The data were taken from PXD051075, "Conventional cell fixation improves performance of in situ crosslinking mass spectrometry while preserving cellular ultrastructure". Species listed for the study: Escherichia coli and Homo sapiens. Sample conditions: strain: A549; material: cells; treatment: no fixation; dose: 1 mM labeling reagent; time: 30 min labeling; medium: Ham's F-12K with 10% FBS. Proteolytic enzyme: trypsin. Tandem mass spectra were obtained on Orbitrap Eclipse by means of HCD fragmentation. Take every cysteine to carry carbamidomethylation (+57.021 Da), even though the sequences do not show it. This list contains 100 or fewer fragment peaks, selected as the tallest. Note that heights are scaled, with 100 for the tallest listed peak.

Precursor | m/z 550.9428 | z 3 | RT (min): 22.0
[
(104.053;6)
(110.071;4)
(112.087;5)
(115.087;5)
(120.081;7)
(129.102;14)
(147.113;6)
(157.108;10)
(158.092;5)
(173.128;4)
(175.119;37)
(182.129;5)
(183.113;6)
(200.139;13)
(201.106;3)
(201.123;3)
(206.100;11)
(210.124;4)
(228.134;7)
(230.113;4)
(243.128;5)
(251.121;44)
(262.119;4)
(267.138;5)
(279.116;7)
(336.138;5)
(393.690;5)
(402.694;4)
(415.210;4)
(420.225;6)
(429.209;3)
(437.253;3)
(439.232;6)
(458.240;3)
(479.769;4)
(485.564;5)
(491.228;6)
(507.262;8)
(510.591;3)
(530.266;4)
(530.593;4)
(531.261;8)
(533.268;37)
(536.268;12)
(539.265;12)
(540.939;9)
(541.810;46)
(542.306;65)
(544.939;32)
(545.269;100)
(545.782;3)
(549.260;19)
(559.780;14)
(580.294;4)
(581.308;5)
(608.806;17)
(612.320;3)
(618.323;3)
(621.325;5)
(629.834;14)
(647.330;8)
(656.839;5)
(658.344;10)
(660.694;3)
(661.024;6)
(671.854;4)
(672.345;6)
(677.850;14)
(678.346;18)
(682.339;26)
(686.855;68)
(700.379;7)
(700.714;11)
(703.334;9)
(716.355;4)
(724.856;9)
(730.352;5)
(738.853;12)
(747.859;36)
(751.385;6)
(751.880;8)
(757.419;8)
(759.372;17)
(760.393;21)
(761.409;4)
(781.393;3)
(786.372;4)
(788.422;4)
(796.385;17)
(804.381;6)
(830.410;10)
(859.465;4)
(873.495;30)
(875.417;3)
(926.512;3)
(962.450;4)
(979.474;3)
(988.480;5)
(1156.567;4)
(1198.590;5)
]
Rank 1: RMFGGPGTASRPSSSR 99%
Modifications: none; Calculated monoisotopic mass: 1649.8056 Da; Mass error: +0.6 ppm; Intensity explained: 41%; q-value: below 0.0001; Neutral mass: 1649.807 Da; Residues whose order the peaks leave open: P6-G7, P12-S15
Ions assigned:
M immonium: 104.053
R-17 immonium: 112.087
F immonium: 120.081
y1-18: 157.108
y1-17: 158.092
y1: 175.119
int(GTA): 230.113
int(FGG): 262.119
y5^2: 267.138
int(MFG): 336.138
b8-18^2: 393.690
b8^2: 402.694
b9-18^2: 429.209
y5: 533.268
prec-18^3: 544.939
prec-17^3: 545.269
b5: 549.260
b11^2: 559.780
y12^2: 580.294
y13^2: 608.806
y6-17: 672.345
y14^2: 682.339
b7: 703.334
b15^2: 738.853
y15^2: 747.859
y7-17: 759.372
b8-18: 786.372
b8: 804.381
y8-17: 830.410
b9: 875.417
b10: 962.450
y10-17: 988.480